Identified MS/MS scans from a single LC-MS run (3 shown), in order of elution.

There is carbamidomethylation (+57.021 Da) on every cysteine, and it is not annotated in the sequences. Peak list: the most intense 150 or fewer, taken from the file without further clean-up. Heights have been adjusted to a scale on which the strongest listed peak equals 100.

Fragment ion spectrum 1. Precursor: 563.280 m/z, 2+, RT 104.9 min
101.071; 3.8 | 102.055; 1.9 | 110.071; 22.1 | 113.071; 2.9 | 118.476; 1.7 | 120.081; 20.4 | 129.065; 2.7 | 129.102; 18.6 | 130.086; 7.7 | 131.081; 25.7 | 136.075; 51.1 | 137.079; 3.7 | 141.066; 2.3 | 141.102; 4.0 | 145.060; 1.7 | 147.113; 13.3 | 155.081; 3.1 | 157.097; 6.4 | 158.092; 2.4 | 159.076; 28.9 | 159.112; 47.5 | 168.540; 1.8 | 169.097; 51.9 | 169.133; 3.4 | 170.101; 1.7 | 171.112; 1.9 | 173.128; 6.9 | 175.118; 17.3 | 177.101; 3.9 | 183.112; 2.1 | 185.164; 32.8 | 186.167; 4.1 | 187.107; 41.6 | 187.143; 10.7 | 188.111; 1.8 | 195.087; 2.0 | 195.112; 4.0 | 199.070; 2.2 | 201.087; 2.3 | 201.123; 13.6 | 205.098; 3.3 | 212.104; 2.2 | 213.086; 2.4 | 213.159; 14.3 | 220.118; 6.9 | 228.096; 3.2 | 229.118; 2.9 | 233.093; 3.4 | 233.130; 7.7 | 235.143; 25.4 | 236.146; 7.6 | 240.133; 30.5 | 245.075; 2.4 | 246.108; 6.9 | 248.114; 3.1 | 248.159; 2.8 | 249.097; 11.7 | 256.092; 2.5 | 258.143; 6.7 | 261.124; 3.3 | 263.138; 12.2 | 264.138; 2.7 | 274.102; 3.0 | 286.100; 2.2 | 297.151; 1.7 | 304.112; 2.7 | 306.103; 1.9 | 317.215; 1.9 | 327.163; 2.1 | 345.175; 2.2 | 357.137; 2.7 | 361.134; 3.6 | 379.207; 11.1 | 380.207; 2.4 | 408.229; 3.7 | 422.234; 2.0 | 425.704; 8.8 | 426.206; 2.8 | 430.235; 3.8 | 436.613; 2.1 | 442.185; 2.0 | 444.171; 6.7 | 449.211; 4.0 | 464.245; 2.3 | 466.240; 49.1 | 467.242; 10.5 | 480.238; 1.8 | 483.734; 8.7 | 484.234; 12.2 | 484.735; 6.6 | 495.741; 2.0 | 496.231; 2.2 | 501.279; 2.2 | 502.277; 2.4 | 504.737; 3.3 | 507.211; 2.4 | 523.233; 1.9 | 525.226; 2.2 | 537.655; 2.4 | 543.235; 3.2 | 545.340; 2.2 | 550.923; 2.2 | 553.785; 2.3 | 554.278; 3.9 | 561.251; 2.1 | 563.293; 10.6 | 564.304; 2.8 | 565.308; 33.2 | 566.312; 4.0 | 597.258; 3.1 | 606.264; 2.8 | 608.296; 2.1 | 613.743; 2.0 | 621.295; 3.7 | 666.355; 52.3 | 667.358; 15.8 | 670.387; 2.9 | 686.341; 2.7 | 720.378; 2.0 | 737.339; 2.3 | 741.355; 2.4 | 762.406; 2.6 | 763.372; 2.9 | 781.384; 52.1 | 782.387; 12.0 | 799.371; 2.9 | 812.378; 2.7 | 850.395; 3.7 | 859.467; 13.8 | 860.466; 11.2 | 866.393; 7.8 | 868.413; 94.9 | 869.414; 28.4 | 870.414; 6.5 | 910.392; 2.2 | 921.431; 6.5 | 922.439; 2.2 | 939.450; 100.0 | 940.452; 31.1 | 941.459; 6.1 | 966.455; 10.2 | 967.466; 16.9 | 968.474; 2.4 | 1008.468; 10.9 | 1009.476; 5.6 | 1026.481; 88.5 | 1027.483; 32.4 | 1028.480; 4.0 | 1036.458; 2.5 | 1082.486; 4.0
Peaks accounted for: 175.118 y1+, 379.207 y3+, 466.240 y4+, 565.308 y5+, 666.355 y6+, 781.384 y7+, 868.413 y8+, 939.450 y9+, 1026.481 y10+, 187.107 b2+, 258.143 b3+, 345.175 b4+, 561.251 b6+, 158.092 y1-NH3+, 449.211 y4-NH3+, 763.372 y7-H2O+, 850.395 y8-H2O+, 425.704 y8-H2O++, 921.431 y9-H2O+, 1008.468 y10-H2O+, 504.737 y10-H2O++, 169.097 b2-H2O+, 240.133 b3-H2O+, 327.163 b4-H2O+, 543.235 b6-H2O+, 159.112 a2+, 554.278 p-H2O++, 131.081 internal SA-CO, 141.066 internal SA-H2O, 145.060 internal SG, 159.076 internal SA, 173.128 internal TV-CO, 177.101 internal GF-CO, 183.112 internal TV-H2O, 201.123 internal TV, 205.098 internal GF, 228.096 internal SAS-H2O, 246.108 internal SAS, 256.092 internal ASD-H2O, 274.102 internal ASD, 286.100 internal SDT-H2O, 304.112 internal SDT, 361.134 internal SASD, 120.081 immonium F, 170.101 b2-H2O+ 13C, 188.111 b2+ 13C, 380.207 y3+ 13C, 426.206 y8-H2O++ 13C, 467.242 y4+ 13C, 566.312 y5+ 13C, 667.358 y6+ 13C, 782.387 y7+ 13C, 869.414 y8+ 13C, 870.414 y8+ 13C2, 922.439 y9-H2O+ 13C, 940.452 y9+ 13C, 941.459 y9+ 13C2, 1009.476 y10-H2O+ 13C, 1027.483 y10+ 13C, 1028.480 y10+ 13C2
Peptide matches:
1) VSASDTVSGFR [near certain]
Molecular formula: C47H76N14O18
Monoisotopic mass: 1124.5462 Da
From protein: Fibronectin (FN1, P02751)
Taxon: Homo sapiens
Stretches of unproven order: G9-F10

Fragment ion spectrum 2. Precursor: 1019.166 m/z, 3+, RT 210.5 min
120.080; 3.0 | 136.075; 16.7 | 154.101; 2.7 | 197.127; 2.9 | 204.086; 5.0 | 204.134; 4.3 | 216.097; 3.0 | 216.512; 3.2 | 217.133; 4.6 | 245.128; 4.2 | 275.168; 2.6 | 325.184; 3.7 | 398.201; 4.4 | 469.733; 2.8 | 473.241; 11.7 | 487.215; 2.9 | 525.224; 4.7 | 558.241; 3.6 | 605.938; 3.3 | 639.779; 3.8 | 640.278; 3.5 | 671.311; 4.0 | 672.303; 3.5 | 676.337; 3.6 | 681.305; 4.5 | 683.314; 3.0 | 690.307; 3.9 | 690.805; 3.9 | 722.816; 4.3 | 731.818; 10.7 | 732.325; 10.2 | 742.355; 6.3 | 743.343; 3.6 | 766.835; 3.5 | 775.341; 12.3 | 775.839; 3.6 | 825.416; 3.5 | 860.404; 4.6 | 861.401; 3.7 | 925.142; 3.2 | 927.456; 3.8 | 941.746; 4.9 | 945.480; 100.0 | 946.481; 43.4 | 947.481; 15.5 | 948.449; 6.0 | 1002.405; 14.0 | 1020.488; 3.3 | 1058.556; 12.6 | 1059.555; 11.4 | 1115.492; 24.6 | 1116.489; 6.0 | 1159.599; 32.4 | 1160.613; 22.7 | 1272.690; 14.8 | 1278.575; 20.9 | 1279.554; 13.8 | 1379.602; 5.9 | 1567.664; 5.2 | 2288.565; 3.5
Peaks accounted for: 204.134 y2+, 275.168 y3+, 676.337 y6+, 945.480 y9+, 473.241 y9++, 1058.556 y10+, 1159.599 y11+, 1272.690 y12+, 245.128 b2+, 672.303 b6+, 743.343 b7+, 1002.405 b10+, 1115.492 b11+, 1278.575 b12+, 1379.602 b13+, 1567.664 b15+, 927.456 y9-H2O+, 217.133 a2+, 216.097 internal SQ, 398.201 internal PATQ, 525.224 internal PPSQD, 671.311 internal PATQCL, 120.080 immonium F, 136.075 immonium Y, 946.481 y9+ 13C, 947.481 y9+ 13C2, 1059.555 y10+ 13C, 1116.489 b11+ 13C, 1160.613 y11+ 13C
Peptide matches:
1) FPPSQDASGDLYTTSSQLTLPATQCLAGK selected as M+1 [very likely]
Molecular formula: C132H208N34O47S
Monoisotopic mass: 3053.4652 Da
From protein: Immunoglobulin heavy constant alpha 1 (IGHA1, P01876)
Taxon: Homo sapiens
Stretches of unproven order: F1-P2, P3-D6, S8-D10, T14-S15, S16-Q17, P21-T23, Q24-L26, G28-K29

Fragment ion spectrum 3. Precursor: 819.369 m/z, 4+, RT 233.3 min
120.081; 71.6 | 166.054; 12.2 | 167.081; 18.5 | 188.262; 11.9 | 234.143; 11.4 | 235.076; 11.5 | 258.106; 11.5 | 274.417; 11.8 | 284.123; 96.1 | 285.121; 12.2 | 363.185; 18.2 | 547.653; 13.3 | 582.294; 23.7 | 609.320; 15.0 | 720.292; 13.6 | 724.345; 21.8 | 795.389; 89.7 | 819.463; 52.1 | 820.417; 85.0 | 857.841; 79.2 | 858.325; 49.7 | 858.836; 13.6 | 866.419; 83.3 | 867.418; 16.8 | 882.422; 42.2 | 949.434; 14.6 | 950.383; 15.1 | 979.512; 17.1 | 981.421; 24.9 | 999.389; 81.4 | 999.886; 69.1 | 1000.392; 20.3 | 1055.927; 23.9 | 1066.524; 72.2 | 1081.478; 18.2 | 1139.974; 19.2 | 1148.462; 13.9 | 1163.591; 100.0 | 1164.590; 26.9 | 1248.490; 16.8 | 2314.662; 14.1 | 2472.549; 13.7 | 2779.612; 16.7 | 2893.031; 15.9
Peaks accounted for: 234.143 y2+, 363.185 y3+, 609.320 y5+, 724.345 y6+, 795.389 y7+, 866.419 y8+, 979.512 y9+, 1066.524 y10+, 1163.591 y11+, 582.294 y11++, 284.123 b2-NH3+, 981.421 b8-NH3+, 1139.974 b20-NH3++, 258.106 internal AAD, 120.081 immonium F, 867.418 y8+ 13C, 1164.590 y11+ 13C
Peptide matches:
1) [Carbamyl]-EKSHCIAEVENDEMPADLPSLAADFVESK [very likely]
Molecular formula: C138H216N36O52S2
Monoisotopic mass: 3273.4806 Da
From protein: Albumin (ALB, P02768)
Taxon: Homo sapiens
Stretches of unproven order: E1-L18, F25-V26, S28-K29

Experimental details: The origin of the sample is Homo sapiens. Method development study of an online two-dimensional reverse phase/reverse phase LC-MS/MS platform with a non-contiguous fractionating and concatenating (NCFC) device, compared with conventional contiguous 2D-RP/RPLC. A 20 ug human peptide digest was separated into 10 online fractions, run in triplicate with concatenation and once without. The sample: fraction: 01. Acquired with HCD fragmentation.